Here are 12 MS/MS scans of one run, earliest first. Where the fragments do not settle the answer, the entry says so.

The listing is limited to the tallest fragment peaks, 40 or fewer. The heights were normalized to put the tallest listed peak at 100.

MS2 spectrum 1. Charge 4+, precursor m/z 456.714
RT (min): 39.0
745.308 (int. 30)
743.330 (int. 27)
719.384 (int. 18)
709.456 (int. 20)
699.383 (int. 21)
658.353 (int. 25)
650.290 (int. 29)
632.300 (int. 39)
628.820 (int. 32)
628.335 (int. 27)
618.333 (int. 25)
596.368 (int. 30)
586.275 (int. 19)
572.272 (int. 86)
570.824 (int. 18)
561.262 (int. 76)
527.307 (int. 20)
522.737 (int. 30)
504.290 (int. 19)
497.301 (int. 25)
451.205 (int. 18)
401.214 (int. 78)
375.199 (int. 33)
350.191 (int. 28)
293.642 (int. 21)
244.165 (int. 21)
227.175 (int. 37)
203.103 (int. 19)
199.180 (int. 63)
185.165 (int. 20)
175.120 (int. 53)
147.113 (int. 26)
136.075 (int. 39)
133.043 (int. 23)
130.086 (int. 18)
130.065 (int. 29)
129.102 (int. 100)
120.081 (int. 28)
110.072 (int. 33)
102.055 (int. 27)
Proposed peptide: C[Carbamidomethyl]C[Carbamidomethyl]EDGKLELTNSNRK, probable
Chemical formula: C71H122N24O28S2 | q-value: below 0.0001
Labelled peaks: 147.113 y1 | 504.290 y4 | 618.333 y5 | 719.384 y6 | 129.102 y1-H2O | 130.086 y1-NH3 | 133.043 a1 | 102.055 Imm-E

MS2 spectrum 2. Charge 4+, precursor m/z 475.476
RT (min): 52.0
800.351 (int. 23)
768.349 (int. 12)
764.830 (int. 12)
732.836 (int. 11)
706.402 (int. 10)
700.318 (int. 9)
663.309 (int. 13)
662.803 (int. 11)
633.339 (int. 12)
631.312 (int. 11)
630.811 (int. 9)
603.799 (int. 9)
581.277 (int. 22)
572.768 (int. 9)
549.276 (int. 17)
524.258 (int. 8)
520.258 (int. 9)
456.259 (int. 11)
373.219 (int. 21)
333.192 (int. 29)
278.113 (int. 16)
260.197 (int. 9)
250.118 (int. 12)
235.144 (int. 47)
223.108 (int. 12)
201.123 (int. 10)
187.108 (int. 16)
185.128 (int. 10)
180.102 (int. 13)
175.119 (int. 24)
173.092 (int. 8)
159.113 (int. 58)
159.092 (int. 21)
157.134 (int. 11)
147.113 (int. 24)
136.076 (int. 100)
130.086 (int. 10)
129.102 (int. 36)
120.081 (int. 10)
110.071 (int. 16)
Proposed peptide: SVIAEETMKM[Oxidation]EEDKSR, uncertain; else SVIAEETM[Oxidation]KMEEDKSR, outside chance
The site of the modification is ambiguous.
Labelled peaks for the first candidate: 175.119 y1 | 700.318 y11 2+ | 764.830 y12 2+ | 800.351 y13 2+ | 187.108 b2 | 373.219 y3-NH3 | 732.836 y12-CH4SO 2+ | 768.349 y13-CH4SO 2+ | 159.113 a2

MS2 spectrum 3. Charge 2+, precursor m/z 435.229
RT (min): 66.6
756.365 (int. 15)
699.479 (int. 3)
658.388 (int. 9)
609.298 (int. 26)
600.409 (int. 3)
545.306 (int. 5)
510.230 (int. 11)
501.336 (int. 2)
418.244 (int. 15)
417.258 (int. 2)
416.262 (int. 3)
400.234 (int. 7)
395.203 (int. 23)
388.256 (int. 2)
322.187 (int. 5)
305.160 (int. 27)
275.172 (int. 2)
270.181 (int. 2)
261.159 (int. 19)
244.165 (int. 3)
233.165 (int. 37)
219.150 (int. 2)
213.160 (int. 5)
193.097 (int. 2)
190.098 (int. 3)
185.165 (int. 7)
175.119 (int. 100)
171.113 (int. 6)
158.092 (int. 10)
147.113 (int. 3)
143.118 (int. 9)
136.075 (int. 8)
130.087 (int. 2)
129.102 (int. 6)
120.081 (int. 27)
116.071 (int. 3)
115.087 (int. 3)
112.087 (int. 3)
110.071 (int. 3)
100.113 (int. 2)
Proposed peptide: IFVDYGR, secure
Chemical formula: C41H60N10O11 | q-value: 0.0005
Labelled peaks: 175.119 y1 | 395.203 y3 | 510.230 y4 | 609.298 y5 | 756.365 y6 | 261.159 b2 | 158.092 y1-NH3 | 233.165 a2 | 112.087 Imm-R-NH3 | 120.081 Imm-F | 136.075 Imm-Y

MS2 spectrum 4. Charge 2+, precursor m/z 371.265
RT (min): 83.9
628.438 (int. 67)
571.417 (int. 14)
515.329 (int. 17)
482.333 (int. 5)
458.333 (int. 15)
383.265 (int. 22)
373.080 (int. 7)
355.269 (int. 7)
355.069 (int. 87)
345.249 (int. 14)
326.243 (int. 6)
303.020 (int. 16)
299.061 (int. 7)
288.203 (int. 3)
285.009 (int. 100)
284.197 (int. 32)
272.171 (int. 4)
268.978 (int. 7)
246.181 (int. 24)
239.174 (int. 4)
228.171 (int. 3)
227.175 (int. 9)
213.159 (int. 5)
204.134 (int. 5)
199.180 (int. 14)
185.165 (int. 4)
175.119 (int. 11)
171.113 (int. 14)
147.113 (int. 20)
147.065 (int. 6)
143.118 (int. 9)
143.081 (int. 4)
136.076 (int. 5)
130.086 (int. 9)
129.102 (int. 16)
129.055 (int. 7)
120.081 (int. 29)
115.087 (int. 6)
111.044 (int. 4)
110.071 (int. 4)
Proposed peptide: LGLLVVK, secure
Chemical formula: C36H68N8O8 | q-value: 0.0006
Labelled peaks: 147.113 y1 | 246.181 y2 | 345.249 y3 | 458.333 y4 | 571.417 y5 | 628.438 y6 | 171.113 b2 | 284.197 b3 | 129.102 y1-H2O | 130.086 y1-NH3 | 228.171 y2-H2O | 143.118 a2 | 326.243 int LLV | 383.265 int GLLV

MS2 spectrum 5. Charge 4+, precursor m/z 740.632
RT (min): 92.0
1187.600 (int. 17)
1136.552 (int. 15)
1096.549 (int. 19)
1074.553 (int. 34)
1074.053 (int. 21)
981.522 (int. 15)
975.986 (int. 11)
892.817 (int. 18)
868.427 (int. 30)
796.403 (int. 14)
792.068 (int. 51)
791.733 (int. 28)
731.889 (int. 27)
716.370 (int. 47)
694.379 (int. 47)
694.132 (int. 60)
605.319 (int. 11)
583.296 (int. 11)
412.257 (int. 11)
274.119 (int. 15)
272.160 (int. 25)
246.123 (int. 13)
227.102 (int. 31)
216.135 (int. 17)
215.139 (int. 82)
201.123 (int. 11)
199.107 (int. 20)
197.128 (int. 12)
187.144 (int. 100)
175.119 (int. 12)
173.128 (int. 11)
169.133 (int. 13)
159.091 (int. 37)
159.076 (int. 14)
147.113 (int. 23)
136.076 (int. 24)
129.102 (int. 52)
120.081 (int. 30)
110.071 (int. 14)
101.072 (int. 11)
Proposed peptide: TLVSWPEPVSKPESASKPHGYVLC[Carbamidomethyl]YK, probable
Chemical formula: C136H207N33O39S | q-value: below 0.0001
Labelled peaks: 147.113 y1 | 583.296 y4 | 1136.552 y9 | 868.427 y15 2+ | 975.986 y17 2+ | 1074.053 y19 2+ | 716.370 y19 3+ | 791.733 y21 3+ | 215.139 b2 | 129.102 y1-H2O | 197.128 b2-H2O | 796.403 b15-NH3 2+ | 187.144 a2 | 159.076 int SA | 199.107 int PE-CO | 216.135 int SK | 227.102 int PE | 246.123 int SW-CO | 274.119 int SW | 412.257 int PVSK | 110.071 Imm-H | 136.076 Imm-Y | 159.091 Imm-W | 792.068 y21 3+ isotope | 1074.553 y19 2+ isotope

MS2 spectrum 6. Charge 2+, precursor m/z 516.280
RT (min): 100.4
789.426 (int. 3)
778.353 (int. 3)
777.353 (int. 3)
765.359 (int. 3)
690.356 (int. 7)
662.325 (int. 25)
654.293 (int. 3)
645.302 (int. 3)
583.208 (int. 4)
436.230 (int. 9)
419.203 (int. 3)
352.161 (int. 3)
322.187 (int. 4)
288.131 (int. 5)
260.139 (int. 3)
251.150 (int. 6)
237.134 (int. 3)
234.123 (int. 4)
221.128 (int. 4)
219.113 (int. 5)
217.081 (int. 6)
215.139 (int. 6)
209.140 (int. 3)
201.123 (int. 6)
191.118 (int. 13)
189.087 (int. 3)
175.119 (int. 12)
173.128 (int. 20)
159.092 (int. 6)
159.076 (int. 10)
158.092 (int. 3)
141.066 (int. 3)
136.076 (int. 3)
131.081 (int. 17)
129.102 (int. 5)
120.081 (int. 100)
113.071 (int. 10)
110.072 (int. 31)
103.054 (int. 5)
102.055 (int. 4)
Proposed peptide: ELVSELWR, probable
Chemical formula: C47H74N12O14 | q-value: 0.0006
Labelled peaks: 175.119 y1 | 690.356 y5 | 789.426 y6 | 158.092 y1-NH3 | 102.055 a1 | 215.139 a2 | 159.092 Imm-W

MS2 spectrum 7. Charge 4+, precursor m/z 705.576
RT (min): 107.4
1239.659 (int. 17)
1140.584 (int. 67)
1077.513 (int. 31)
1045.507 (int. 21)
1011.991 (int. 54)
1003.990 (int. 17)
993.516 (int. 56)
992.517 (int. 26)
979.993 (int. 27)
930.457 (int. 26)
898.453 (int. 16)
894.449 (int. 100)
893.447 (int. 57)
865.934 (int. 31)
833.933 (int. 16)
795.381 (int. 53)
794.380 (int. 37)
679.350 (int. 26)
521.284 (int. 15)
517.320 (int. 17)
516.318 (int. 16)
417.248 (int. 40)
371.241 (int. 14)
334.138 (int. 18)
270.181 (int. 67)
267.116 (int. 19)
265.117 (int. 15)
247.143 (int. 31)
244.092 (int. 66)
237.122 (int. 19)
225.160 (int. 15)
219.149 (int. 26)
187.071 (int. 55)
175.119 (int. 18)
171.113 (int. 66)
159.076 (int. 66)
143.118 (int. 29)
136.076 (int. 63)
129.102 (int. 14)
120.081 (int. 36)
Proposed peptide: DAGASTYMYEFEYRPSFVSAM[Oxidation]RPK, probable
Chemical formula: C126H183N31O39S2 | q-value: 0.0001
Labelled peaks: 865.934 y14 2+ | 930.457 y15 2+ | 1011.991 y16 2+ | 1077.513 y17 2+ | 187.071 b2 | 244.092 b3 | 129.102 y1-H2O | 833.933 y14-CH4SO 2+ | 898.453 y15-CH4SO 2+ | 979.993 y16-CH4SO 2+ | 1045.507 y17-CH4SO 2+ | 159.076 a2 | 120.081 Imm-F | 136.076 Imm-Y

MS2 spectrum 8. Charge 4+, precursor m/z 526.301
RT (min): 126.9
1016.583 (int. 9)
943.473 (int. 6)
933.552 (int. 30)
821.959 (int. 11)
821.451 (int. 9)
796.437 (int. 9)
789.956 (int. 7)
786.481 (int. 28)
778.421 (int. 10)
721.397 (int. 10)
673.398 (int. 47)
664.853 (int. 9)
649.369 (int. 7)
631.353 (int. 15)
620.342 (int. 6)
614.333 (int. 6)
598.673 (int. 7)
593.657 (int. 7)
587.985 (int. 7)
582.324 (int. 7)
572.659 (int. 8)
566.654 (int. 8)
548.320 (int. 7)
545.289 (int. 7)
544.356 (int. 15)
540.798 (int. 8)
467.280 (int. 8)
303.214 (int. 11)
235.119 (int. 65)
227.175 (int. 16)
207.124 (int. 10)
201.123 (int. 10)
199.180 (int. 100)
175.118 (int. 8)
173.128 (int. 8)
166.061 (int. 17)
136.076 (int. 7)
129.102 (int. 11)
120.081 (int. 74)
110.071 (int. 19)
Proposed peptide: LIPHTVLTFM[Oxidation]FLEQLRK, secure
Chemical formula: C99H160N24O24S | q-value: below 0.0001
Labelled peaks: 303.214 y2 | 544.356 y4 | 673.398 y5 | 786.481 y6 | 933.552 y7 | 467.280 y7 2+ | 540.798 y8 2+ | 614.333 y9 2+ | 664.853 y10 2+ | 721.397 y11 2+ | 821.451 y13 2+ | 593.657 y14 3+ | 227.175 b2 | 129.102 y1-H2O | 1016.583 y8-CH4SO | 199.180 a2 | 173.128 int TV-CO | 201.123 int TV | 207.124 int PH-CO | 235.119 int PH | 548.320 int PHTVL | 649.369 int PHTVLT | 110.071 Imm-H | 120.081 Imm-F | 821.959 y13 2+ isotope

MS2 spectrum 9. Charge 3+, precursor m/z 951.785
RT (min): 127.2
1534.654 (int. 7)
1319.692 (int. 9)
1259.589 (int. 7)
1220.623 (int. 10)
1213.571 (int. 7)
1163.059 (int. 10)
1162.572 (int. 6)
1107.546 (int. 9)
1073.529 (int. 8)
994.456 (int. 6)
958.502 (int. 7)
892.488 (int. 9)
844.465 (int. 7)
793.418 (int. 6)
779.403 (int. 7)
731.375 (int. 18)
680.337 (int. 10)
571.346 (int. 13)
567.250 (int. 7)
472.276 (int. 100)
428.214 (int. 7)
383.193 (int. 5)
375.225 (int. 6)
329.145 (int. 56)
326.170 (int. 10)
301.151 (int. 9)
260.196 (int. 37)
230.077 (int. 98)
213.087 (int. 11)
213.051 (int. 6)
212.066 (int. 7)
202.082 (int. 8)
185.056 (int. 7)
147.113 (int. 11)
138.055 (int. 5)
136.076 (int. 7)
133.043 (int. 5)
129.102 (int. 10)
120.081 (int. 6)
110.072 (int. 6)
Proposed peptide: DNVVTEQAHILVDC[Carbamidomethyl]GEDNLC[Carbamidomethyl]VPDLK, secure
Chemical formula: C119H193N33O44S2 | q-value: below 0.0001
Labelled peaks: 147.113 y1 | 260.196 y2 | 375.225 y3 | 472.276 y4 | 571.346 y5 | 731.375 y6 | 844.465 y7 | 958.502 y8 | 1073.529 y9 | 1259.589 y11 | 1534.654 y13 | 1213.571 y21 2+ | 230.077 b2 | 329.145 b3 | 428.214 b4 | 994.456 b9 | 1107.546 b10 | 1220.623 b11 | 1319.692 b12 | 129.102 y1-H2O | 212.066 b2-H2O | 213.051 b2-NH3 | 202.082 a2 | 301.151 a3 | 213.087 int PD | 326.170 int PDL | 110.072 Imm-H | 133.043 Imm-C(cam)

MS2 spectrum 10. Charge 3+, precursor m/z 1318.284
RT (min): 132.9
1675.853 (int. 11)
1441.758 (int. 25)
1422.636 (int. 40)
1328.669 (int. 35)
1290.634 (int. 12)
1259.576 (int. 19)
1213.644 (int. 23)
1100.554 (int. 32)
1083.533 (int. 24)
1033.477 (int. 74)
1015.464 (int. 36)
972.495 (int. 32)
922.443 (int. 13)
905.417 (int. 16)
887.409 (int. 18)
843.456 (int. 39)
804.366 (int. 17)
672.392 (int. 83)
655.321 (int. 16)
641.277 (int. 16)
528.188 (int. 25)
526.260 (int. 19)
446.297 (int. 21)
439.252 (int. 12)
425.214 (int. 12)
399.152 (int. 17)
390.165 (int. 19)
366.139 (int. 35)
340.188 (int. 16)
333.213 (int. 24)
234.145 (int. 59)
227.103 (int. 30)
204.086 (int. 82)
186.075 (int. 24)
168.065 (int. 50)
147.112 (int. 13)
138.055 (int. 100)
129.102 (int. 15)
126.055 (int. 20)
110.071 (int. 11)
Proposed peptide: SSIHTFMTQPEYPADDELSQSFLDIQEGNPELVSK, secure
Chemical formula: C173H262N42O62S | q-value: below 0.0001
Labelled peaks: 147.112 y1 | 234.145 y2 | 333.213 y3 | 446.297 y4 | 672.392 y6 | 843.456 y8 | 972.495 y9 | 1100.554 y10 | 1213.644 y11 | 1328.669 y12 | 1441.758 y13 | 1675.853 y15 | 425.214 b4 | 526.260 b5 | 804.366 b7 | 905.417 b8 | 1033.477 b9 | 1259.576 b11 | 1422.636 b12 | 129.102 y1-H2O | 1083.533 y10-NH3 | 655.321 b6-H2O | 887.409 b8-H2O | 1015.464 b9-H2O | 227.103 int PE | 340.188 int PEL | 390.165 int PEY | 399.152 int PADD | 439.252 int PELV | 641.277 int PADDEL | 110.071 Imm-H

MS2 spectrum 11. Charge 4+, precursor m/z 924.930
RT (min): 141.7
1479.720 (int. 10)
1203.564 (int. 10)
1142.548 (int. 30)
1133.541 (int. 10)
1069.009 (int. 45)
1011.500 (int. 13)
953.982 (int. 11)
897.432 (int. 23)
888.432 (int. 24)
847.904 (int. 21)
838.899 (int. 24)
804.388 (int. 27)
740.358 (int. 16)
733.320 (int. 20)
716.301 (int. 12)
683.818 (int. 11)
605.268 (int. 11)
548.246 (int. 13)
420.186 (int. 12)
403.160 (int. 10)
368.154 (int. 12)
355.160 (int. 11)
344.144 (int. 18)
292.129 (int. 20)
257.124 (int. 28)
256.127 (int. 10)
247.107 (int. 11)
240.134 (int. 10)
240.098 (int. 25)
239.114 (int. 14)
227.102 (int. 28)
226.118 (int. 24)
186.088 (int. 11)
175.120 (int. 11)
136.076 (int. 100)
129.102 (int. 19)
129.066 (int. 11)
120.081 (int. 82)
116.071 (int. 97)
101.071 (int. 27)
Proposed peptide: EKAEERPTFDYLQSVLDDFYTATEGQYQQQP, probable
Chemical formula: C164H238N40O58 | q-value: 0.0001
Labelled peaks: 116.071 y1 | 1203.564 b10 | 683.818 b11 2+ | 1479.720 b12 | 740.358 b12 2+ | 804.388 b13 2+ | 847.904 b14 2+ | 897.432 b15 2+ | 953.982 b16 2+ | 1011.500 b17 2+ | 1069.009 b18 2+ | 1142.548 b19 2+ | 226.118 y2-H2O | 227.102 y2-NH3 | 355.160 y3-NH3 | 240.134 b2-H2O | 838.899 b14-H2O 2+ | 888.432 b15-H2O 2+ | 1133.541 b19-H2O 2+ | 186.088 int GQ | 257.124 int QQ | 292.129 int QY | 344.144 int LDD | 420.186 int QYQ | 548.246 int QYQQ | 101.071 Imm-Q | 120.081 Imm-F | 136.076 Imm-Y

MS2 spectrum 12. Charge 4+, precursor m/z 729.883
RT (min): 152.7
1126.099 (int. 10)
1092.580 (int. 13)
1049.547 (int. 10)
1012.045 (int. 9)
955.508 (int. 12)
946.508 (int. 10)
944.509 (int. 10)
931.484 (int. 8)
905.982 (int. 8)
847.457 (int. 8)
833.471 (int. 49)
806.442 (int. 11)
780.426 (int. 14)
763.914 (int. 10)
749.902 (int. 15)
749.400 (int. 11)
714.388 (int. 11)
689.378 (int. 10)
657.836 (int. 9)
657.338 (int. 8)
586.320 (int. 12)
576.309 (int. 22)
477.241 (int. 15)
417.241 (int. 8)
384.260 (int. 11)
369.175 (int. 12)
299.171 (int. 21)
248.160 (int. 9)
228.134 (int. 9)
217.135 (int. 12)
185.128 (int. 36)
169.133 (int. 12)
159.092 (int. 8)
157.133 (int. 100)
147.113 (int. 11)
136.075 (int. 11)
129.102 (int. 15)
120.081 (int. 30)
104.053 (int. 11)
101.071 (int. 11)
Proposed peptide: KFSLEDLLTNIMIYWTTGTIVSSQR, uncertain
Labelled peaks: 477.241 y4 | 576.309 y5 | 689.378 y6 | 847.457 y8 | 1049.547 y10 | 946.508 b8 | 931.484 y9-NH3 | 101.071 Imm-Q | 104.053 Imm-M | 120.081 Imm-F | 136.075 Imm-Y | 159.092 Imm-W

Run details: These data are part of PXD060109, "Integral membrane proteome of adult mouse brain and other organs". Species of origin: Mus musculus. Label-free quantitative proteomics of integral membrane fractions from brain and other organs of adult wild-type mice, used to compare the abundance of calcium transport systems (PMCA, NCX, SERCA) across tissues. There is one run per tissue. The digesting enzyme was trypsin.